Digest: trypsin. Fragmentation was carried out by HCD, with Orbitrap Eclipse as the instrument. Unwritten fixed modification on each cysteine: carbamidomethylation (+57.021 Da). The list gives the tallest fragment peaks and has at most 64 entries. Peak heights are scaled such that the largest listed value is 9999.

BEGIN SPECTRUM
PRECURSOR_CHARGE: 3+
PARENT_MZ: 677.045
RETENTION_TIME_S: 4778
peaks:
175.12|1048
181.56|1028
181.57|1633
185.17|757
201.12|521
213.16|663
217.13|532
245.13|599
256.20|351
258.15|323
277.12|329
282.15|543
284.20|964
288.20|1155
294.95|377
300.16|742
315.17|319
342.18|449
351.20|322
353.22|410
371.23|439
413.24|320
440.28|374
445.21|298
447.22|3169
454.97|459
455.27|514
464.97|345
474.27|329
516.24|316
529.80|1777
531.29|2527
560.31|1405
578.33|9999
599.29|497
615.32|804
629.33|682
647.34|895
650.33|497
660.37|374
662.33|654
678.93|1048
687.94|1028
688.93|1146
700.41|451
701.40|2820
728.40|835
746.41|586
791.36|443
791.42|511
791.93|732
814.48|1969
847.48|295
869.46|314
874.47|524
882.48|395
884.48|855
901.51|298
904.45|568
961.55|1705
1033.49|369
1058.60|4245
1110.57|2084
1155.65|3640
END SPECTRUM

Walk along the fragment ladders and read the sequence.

The precursor is at m/z 677.045, its charge is 3+, and its neutral mass is 2028.113 Da.

y ladder (C-terminus first), start = water + proton (19.018):
y1 175.12: +156.10 = R
y2 288.20: +113.08 = L/I
y? 474.27: +186.07 = possibly W, or A + D, or E + G (order not shown)
y? 531.29: +57.02 = G
y? 701.40: +170.11 = possibly A + V, or G + L/I (order not shown)
y? 814.48: +113.08 = L/I
y? 961.55: +147.07 = F
y? 1058.60: +97.05 = P
y? 1155.65: +97.05 = P
How far from the last y ion to MH+? 873.47 = an open gap

b ladder from the N-terminus, baseline proton = 1.007:
b2 277.12: +276.11 = possibly E + F (order not shown)
b? 447.22: +170.10 = possibly A + V, or G + L/I (order not shown)
b? 560.31: +113.09 = L/I
b? 647.34: +87.03 = S
b? 746.41: +99.07 = V
b? 874.47: +128.06 = Q

Combined: [276.11][170.10]LSVQPPFL[170.11]G[186.07]LR. These steps give only the mass of each gap. Leu and Ile weigh the same, so both are written L.

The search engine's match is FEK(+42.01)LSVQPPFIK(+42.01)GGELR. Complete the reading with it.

FE weighs 276.111, for the gap of 276.11.
K(+42.01) weighs 170.106, for the gap of 170.10.
K(+42.01) weighs 170.106, for the gap of 170.11.
GE weighs 186.064, for the gap of 186.07.
The whole peptide comes to 2028.104 Da, against 2028.113 measured.

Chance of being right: 90%
Assigned peaks: 175.12 -> y1; 288.20 -> y2; 474.27 -> y4; 531.29 -> y5; 701.40 -> y6; 351.20 -> y6 2+; 814.48 -> y7; 961.55 -> y8; 1058.60 -> y9; 529.80 -> y9 2+; 1155.65 -> y10; 578.33 -> y10 2+; 277.12 -> b2; 447.22 -> b3; 560.31 -> b4; 647.34 -> b5; 746.41 -> b6; 874.47 -> b7; 629.33 -> b5-H2O; 315.17 -> b5-H2O 2+; 728.40 -> b6-H2O; 201.12 -> int. LS; 217.13 -> int. PF-CO; 245.13 -> int. PF; 256.20 -> int. K(+42.01)L-CO; 282.15 -> int. EK(+42.01)-H2O; 284.20 -> int. K(+42.01)L; 300.16 -> int. EK(+42.01); 342.18 -> int. PPF; 353.22 -> int. K(+42.01)LS-H2O; 371.23 -> int. K(+42.01)LS; 413.24 -> int. EK(+42.01)L; 455.27 -> int. PPFI